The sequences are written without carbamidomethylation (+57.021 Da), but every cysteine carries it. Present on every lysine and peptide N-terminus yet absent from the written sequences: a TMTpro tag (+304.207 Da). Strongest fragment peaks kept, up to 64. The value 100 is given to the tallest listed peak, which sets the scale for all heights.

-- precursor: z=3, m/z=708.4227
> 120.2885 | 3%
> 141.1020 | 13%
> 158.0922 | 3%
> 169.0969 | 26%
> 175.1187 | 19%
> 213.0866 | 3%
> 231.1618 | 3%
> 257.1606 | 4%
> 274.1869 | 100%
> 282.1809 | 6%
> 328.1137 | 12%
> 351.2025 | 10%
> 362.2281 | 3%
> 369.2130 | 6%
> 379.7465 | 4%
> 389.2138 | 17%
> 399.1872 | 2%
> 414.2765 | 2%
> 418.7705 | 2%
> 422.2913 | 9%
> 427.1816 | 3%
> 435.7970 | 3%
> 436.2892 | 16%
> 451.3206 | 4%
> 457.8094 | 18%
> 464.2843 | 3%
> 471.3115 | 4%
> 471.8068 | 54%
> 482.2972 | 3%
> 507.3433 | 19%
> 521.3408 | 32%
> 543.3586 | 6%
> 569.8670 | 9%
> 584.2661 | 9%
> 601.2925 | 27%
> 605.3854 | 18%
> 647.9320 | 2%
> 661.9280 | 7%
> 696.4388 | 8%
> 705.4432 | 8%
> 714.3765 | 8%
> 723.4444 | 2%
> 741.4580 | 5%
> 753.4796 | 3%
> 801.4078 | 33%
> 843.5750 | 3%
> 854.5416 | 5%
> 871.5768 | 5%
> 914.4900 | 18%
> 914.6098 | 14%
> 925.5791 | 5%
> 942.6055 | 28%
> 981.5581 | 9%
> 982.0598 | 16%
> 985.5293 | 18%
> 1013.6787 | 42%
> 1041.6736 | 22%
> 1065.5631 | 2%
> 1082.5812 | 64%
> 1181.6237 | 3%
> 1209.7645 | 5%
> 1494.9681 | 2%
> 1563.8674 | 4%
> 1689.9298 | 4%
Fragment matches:
* 175.1187 = y1 +R
* 274.1869 = y2 +V
* 389.2138 = y3 +D
* 601.2925 = y5 +PD
* 714.3765 = y6 +L
* 801.4078 = y7 +S
* 914.4900 = y8 +I
* 985.5293 = y9 +A
* 1082.5812 = y10 +P
* 1563.8674 = y15
* 231.1618 = b1²⁺ +R
* 379.7465 = b4²⁺ +VPT
* 436.2892 = b5²⁺ +L
* 942.6055 = b6 +A
* 471.8068 = b6²⁺
* 1041.6736 = b7 +V
* 521.3408 = b7²⁺
* 569.8670 = b8²⁺ +P
* 1209.7645 = b9 +A
* 605.3854 = b9²⁺
* 661.9280 = b10²⁺ +I
* 705.4432 = b11²⁺ +S
* 158.0922 = y1-NH3
* 257.1606 = y2-NH3
* 584.2661 = y5-NH3
* 1065.5631 = y10-NH3
* 543.3586 = b2-NH3
* 741.4580 = b4-NH3
* 854.5416 = b5-NH3
* 925.5791 = b6-NH3
* 696.4388 = b11-H2O²⁺
* 914.6098 = a6
* 1013.6787 = a7
* 141.1020 = internal PA-CO
* 169.0969 = internal PA
* 213.0866 = internal PD
* 282.1809 = internal PAI
* 328.1137 = internal PDD
* 369.2130 = internal PAIS
* 427.1816 = internal PDDV
* 482.2972 = internal PTLAV
Candidate: RVPTLAVPAISLPDDVR
Confidence: very strong
Modified residues: only the fixed ones
Theoretical neutral mass: 2122.2435 Da
Error: +1.3 ppm
Cleavages seen: 14 of 16
Protein match: DNA (cytosine-5)-methyltransferase 1 (DNMT1, P26358)
Location: 9-25
Taxon: Homo sapiens
Termini: one end was not made by the enzyme
Residues whose order the peaks leave open: P3-T4, P13-D14

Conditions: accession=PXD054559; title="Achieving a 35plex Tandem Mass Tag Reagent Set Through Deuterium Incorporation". This one is from Homo sapiens. Experimental condition: material: cells. Digestion protease: trypsin. Fragmentation by HCD.